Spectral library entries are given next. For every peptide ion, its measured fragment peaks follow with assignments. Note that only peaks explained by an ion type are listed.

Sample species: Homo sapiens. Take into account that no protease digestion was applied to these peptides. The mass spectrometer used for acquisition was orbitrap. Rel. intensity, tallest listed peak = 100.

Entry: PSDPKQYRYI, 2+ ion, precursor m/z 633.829
moz 136.076 | intensity 12 | ion imm(Y)
moz 157.096 | intensity 5 | ion a2
moz 185.092 | intensity 4 | ion b2
moz 226.155 | intensity 6 | ion int PK
moz 282.108 | intensity 8 | ion b3-H2O
moz 300.119 | intensity 17 | ion b3
moz 451.267 | intensity 2 | ion y3
moz 585.302 | intensity 3 | ion y9++
moz 614.331 | intensity 6 | ion y4
moz 742.389 | intensity 18 | ion y5
moz 870.480 | intensity 5 | ion y6
moz 967.536 | intensity 100 | ion y7
moz 972.489 | intensity 2 | ion b8
moz 1082.555 | intensity 4 | ion y8
moz 1169.597 | intensity 2 | ion y9
Probability: 99%